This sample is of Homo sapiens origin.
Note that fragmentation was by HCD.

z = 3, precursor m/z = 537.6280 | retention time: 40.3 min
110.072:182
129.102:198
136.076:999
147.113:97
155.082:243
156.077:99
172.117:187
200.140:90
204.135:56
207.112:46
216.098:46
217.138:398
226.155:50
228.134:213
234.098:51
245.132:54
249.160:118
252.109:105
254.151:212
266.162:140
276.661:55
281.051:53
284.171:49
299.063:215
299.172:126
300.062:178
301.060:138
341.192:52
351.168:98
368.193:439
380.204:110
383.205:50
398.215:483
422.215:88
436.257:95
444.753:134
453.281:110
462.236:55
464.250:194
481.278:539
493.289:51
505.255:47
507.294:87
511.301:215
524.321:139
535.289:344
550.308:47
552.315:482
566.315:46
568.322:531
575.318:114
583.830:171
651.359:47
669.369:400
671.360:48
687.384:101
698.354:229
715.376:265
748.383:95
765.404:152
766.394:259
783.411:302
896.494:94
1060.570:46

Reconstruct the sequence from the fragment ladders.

The precursor at m/z 537.6280 with charge 3+ has a neutral mass of 1609.862 Da.

The y series goes from the C-terminus, and its starting value is water plus a proton (19.018):
y1 147.113: +128.095 = K
y2 284.171: +137.058 = H
y3 341.192: +57.021 = G
y4 398.215: +57.023 = G
y5 511.301: +113.086 = L/I
y6 568.322: +57.021 = G
y7 669.369: +101.047 = T
y8 783.411: +114.042 = N
y9 896.494: +113.083 = L/I
The whole peptide (MH+) lies 714.38 above the last y ion, matching a stretch that the mass alone does not identify

From a start of one proton (1.007), the b ions read from the N-terminal end:
b2 155.082: +154.075 = possibly G + P
b3 254.151: +99.069 = V
b4 368.193: +114.042 = N
b5 481.278: +113.085 = L/I
b6 552.315: +71.037 = A
b7 715.376: +163.061 = Y

Sequence with mass gaps: {154.075}VNLAYLNTGLGGHK. Leu and Ile weigh the same, so both are written L.

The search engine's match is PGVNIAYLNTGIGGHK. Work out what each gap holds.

PG accounts for the 154.075 gap (calc. 154.074).
The peptide's calculated mass is 1609.858 Da.

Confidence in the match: confident
Peak assignments:
147.11 → y1
284.17 → y2
341.19 → y3
398.22 → y4
511.30 → y5
568.32 → y6
669.37 → y7
783.41 → y8
896.49 → y9
155.08 → b2
254.15 → b3
368.19 → b4
481.28 → b5
552.32 → b6
715.38 → b7
129.10 → y1-H2O
266.16 → y2-H2O
380.20 → y4-H2O
651.36 → y7-H2O
765.40 → y8-H2O
383.21 → y8-H2O²⁺
351.17 → b4-NH3
464.25 → b5-NH3
535.29 → b6-NH3
698.35 → b7-NH3
226.16 → a3
453.28 → a5
524.32 → a6
687.38 → a7
200.14 → internal NI-CO
216.10 → internal NT
228.13 → internal NI
252.11 → internal GGH
299.17 → internal NIA
462.24 → internal NIAY
110.07 → immonium H
136.08 → immonium Y